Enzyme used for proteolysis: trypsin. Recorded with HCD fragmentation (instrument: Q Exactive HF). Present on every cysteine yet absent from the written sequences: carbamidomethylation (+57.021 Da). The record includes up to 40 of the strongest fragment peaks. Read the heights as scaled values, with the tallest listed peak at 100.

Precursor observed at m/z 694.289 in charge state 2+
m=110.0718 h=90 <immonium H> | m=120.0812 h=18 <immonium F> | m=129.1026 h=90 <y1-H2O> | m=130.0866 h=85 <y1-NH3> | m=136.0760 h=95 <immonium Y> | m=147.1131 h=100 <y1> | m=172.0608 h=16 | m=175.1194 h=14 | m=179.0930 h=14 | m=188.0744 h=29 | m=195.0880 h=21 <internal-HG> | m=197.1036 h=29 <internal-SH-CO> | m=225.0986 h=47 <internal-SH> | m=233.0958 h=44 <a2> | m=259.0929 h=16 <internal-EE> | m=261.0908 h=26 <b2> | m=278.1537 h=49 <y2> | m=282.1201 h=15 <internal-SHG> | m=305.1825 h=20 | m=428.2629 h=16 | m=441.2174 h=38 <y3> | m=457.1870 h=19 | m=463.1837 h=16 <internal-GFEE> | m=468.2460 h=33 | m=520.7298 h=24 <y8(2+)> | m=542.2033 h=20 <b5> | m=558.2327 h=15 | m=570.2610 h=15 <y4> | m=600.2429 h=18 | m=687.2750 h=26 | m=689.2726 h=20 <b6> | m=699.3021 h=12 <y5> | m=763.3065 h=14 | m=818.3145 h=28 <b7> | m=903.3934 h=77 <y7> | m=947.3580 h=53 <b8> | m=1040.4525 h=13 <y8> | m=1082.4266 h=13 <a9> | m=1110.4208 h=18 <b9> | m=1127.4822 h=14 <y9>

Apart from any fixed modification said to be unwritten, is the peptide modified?
No, none to report.

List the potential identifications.
MESHGFEEYMK, near certain